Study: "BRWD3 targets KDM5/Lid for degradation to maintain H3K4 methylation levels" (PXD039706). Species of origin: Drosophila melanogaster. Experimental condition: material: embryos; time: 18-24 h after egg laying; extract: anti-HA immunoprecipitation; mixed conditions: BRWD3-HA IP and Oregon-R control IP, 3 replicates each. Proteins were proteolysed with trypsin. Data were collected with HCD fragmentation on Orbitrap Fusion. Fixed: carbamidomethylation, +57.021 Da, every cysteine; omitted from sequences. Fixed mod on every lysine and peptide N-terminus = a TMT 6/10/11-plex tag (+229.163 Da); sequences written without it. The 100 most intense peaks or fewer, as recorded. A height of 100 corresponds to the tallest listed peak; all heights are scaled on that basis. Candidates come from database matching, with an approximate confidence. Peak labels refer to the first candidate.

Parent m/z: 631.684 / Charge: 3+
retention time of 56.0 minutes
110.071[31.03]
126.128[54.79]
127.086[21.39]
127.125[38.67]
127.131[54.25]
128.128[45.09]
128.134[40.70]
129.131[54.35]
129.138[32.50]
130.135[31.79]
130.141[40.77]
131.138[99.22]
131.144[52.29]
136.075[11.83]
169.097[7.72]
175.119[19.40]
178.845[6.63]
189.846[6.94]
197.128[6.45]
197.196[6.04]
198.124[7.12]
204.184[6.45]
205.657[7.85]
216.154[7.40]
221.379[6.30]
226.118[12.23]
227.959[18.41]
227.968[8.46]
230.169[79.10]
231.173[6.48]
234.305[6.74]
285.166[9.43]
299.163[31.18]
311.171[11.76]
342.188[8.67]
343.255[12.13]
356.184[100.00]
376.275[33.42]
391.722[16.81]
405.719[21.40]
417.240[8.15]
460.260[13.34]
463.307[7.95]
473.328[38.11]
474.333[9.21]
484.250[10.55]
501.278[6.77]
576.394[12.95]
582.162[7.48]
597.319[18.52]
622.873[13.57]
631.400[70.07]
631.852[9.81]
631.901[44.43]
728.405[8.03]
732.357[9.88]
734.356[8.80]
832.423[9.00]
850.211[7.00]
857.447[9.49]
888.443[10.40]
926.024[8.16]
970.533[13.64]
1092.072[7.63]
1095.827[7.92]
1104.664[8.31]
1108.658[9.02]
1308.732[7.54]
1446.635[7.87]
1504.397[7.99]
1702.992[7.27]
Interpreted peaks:
y_1: 175.119
y_4: 501.278
y_6: 728.405
y_7: 857.447
y_8: 970.533
b_2: 460.260
b_3: 597.319
b_3 2+: 299.163
b_4 2+: 356.184
b_5 2+: 405.719
y_4-NH3: 484.250
immonium H: 110.071
intact tag: 230.169
tag reporter: 126.128
tag reporter: 127.125
tag reporter: 127.131
tag reporter: 128.128
tag reporter: 128.134
tag reporter: 129.131
tag reporter: 129.138
tag reporter: 130.135
tag reporter: 130.141
tag reporter: 131.138
tag reporter: 131.144
intact tag M+1: 231.173
Candidates:
- TEHNVLIEINPQTR (confidence 0.99)
Modifications: only the fixed ones | Bonds covered: 9 of 13 | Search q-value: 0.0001 | Precursor neutral mass: 1892.030 Da | Residues the ladder does not order: T1-E2, I9-N10, P11-T13